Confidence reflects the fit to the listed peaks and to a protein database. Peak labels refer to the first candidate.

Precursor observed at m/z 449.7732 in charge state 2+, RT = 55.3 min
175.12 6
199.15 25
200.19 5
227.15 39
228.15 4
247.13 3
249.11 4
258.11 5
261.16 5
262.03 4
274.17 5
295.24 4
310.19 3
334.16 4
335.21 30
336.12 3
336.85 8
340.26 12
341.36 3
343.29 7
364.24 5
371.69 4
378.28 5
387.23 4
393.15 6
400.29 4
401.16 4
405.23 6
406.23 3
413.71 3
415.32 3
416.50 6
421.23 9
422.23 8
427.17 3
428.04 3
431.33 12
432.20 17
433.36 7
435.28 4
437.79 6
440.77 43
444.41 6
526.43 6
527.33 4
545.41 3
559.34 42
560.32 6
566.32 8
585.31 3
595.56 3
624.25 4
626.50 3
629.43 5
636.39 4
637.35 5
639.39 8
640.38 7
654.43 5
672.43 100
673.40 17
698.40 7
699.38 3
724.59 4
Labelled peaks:
y1	175.12
y3	343.29
y5	559.34
y6	672.43
y6^2	336.85
b2	227.15
b3	340.26
y6-H2O	654.43
a2	199.15
precursor-H2O^2	440.77
y5+i	560.32
y6+i	673.40
Sequence: LLLDTPAR [99%]
PTMs: none | Molecular formula: C40H71N11O12 | Precursor error: +3.9 ppm | Cleavages seen: 4 of 7 | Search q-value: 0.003 | Protein match: Lipoprotein (MXAN_5737, Q1D0E9) | Residues: 39-46 | Protein's organism: Myxococcus xanthus

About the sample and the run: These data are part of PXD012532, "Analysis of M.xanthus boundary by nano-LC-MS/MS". In terms of species, the sample is from Myxococcus xanthus DK 1622. Colony cells at interaction zone scraped from CTT agar, sonicated in PBS, reduced/alkylated, filter desalted, trypsin in-solution digest, ZipTip C18; nano-LC C18 (Reprosil) 120 min gradient, LTQ Orbitrap Velos Pro, DDA top10 CID. The sample: strain: DK1622; material: colony cells from interaction zone; medium: CTT agar (1.5%); pairing: wild type with wild type (non-boundary); genotype: wild type. The enzyme used for digestion was trypsin. Measured on LTQ Orbitrap Velos (CID). Fragment masses are of low resolution, good to about 0.5 m/z.